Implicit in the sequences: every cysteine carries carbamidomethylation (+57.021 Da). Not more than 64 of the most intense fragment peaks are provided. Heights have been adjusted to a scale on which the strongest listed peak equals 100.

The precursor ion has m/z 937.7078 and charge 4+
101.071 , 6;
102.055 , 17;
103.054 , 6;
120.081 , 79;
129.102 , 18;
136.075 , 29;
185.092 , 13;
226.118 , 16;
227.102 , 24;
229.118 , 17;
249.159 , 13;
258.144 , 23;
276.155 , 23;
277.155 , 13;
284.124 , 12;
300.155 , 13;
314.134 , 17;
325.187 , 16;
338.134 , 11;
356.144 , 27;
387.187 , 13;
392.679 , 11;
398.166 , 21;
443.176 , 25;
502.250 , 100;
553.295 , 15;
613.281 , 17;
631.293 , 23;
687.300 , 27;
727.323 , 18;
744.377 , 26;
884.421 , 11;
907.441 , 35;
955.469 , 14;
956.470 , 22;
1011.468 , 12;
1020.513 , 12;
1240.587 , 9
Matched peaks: y2 +EK = 276.155 | y4 +PE = 502.250 | y5 +E = 631.293 | y6 +L = 744.377 | y7 +Y = 907.441 | y8 +L = 1020.513 | b2 +SP = 185.092 | b3 +E = 314.134 | b4 +E = 443.176 | b6 +PF = 687.300 | b9 +PVQ = 1011.468 | y1-H2O = 129.102 | y2-H2O = 258.144 | y3-H2O = 387.187 | y5-H2O = 613.281 | internal-PQ = 226.118 | internal-PE = 227.102 | internal-LD = 229.118 | internal-LY-CO = 249.159 | internal-LY = 277.155 | internal-PVQ = 325.187 | internal-PEE-H2O = 338.134 | internal-PEE = 356.144 | internal-PQGD = 398.166 | internal-PVQLD = 553.295 | imm Q = 101.071 | imm E = 102.055 | imm F = 120.081 | imm Y = 136.075
Proposed sequence: SPEEPFPVQLDLTTNPQGDTLDVSFLYLEPEEK
Confidence: 90%
Precursor mass error: -1.9 ppm | Matched intensity: 86% | Bonds covered: 11 of 32

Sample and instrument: The sample is from Rattus norvegicus. The study defines the protein composition of scent marks deposited by female rats and compares it with voided urine and clitoral gland extracts to identify the tissue origin of scent proteins. Samples come from Brown Norway and Wistar Han laboratory females and from wild-caught females, and were analysed by label-free quantitative proteomics. Experimental condition: method: nanoLC-MS/MS, data-dependent acquisition, label-free. enzyme=trypsin.